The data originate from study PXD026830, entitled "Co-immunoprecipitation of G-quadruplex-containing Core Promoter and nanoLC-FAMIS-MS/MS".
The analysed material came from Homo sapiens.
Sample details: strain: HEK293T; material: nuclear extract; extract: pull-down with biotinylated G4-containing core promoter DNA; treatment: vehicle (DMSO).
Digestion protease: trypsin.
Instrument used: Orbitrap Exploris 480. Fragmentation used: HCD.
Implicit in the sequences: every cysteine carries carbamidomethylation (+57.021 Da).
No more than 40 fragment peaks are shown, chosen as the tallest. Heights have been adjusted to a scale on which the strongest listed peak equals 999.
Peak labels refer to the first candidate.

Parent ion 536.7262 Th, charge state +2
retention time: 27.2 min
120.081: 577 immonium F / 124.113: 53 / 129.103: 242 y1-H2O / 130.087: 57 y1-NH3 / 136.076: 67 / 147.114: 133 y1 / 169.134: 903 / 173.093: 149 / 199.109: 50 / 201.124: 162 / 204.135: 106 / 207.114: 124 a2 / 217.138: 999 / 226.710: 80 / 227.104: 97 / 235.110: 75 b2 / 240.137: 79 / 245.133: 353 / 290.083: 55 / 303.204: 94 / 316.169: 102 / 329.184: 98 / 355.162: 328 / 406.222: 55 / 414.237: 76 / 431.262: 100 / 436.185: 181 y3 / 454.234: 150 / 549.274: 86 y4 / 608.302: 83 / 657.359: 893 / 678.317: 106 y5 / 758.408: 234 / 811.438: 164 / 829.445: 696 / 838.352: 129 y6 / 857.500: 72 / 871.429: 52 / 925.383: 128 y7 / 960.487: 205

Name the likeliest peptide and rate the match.
FSCEICEK
Match confidence: confident
Probable second peptide in the scan: IMATPEQVGK [z=2] - y2 204.135, b2 245.133, y3 303.204, b3 316.169, y4 431.262, y6 657.359, y7 758.408, y8 829.445, y9 960.487